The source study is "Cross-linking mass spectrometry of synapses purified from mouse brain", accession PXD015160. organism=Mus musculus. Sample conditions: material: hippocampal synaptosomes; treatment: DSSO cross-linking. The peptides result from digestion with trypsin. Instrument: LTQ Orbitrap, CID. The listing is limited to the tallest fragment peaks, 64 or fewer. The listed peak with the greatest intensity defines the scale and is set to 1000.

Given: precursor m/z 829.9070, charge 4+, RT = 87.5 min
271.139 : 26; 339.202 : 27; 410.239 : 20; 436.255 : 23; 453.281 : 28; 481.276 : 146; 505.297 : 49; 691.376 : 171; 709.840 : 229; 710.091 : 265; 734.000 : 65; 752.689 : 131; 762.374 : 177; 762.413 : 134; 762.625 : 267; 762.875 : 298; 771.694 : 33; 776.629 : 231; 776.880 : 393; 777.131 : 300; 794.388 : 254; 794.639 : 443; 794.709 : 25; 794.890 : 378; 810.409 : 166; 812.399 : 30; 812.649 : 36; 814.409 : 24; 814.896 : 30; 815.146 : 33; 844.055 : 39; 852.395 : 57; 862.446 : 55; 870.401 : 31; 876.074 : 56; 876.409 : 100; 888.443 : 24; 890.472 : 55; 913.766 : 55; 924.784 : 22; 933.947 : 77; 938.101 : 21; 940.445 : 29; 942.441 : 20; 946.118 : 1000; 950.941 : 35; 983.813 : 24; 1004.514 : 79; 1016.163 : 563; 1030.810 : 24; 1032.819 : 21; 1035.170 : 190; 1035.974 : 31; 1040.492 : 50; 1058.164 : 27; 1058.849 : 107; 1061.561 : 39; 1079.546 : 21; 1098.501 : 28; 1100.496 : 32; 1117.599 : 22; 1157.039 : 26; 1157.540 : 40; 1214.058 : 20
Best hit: AAAGPLPPISADTRDQFGSSHSLPEVQQHM(ox)R (confidence 90%)
Modifications: oxidation on M30 | Formula: C141H222N44O47S | Calculated monoisotopic mass: 3315.6055 Da | Precursor mass error: -2.0 ppm | Backbone bonds with an ion: 9 of 30 | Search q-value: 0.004 | Source protein: Protein piccolo (Pclo, Q9QYX7) | Residues: 4304-4334 | Neutral mass: 3315.599 Da | Residues whose order the peaks leave open: P8-D12, T13-D15, Q16-L23, P24-R31
Assignments: [(271.139, "b4"), (339.202, "int(AGPL)"), (453.281, "a6"), (481.276, "b6"), (752.689, "y19^3"), (776.629, "y28^4"), (776.880, "y28^4 13C"), (777.131, "y28^4 13C2"), (794.388, "y29^4"), (794.639, "y29^4 13C"), (794.890, "y29^4 13C2"), (913.766, "y24^3"), (942.441, "y16^2"), (946.118, "y25^3"), (983.813, "y26^3"), (1016.163, "y27^3"), (1035.170, "y28^3"), (1040.492, "y8"), (1058.849, "y29^3"), (1061.561, "b12")]